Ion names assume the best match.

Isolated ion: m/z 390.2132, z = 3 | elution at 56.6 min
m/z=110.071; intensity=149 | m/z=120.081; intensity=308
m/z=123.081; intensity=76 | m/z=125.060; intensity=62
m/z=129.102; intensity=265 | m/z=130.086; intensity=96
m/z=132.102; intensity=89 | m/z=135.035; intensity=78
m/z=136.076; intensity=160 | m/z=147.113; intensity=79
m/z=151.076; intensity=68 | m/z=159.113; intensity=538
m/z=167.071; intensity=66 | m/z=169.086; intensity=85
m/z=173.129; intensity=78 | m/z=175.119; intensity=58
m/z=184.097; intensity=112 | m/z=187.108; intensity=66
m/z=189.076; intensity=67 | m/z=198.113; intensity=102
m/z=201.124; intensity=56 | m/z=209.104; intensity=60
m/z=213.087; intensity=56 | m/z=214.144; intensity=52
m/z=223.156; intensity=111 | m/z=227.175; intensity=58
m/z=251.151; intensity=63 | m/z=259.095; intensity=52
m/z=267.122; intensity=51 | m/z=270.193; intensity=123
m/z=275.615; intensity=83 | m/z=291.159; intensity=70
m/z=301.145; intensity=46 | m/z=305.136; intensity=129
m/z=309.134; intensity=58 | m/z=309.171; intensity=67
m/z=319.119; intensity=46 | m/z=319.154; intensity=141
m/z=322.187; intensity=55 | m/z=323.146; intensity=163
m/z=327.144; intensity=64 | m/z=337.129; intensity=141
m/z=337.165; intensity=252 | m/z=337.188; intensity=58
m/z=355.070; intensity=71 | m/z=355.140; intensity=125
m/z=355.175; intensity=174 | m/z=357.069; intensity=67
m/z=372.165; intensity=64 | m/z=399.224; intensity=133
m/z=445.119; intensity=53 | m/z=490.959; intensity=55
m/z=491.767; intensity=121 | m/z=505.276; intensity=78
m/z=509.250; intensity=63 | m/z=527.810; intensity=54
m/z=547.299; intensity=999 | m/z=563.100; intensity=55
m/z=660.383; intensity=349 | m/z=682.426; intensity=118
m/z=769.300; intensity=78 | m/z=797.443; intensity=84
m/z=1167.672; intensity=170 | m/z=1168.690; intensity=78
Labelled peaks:
y4	547.299
a2	159.113
y5	660.383
imm(F)	120.081
internal-NAH	323.146
imm(H)	110.071
y6++	399.224
y8++	491.767
y6	797.443
b2	187.108
b5	509.250
y1	175.119
y2	322.187
Putative IDs:
1) SVNAHIPQFR, firm
Monoisotopic mass: 1167.6149 Da
Precursor mass error: +2.5 ppm
Bond coverage: 6 of 9
Protein match: Protocadherin Fat 1 (FAT1, Q14517)
Taxon: Homo sapiens
Precursor neutral mass: 1167.618 Da
Residues the ladder does not order: S1-V2, N3-A4, P7-Q8

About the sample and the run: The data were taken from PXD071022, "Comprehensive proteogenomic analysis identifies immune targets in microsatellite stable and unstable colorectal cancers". The sample was sourced from Homo sapiens. Conditions of this sample: material: primary tumor tissue (colon); clinical group: colorectal adenocarcinoma; extract: HLA class I peptides (W6/32 immunoprecipitation). These peptides were analyzed without prior protease digestion. Tandem mass spectra were obtained on Orbitrap Ascend.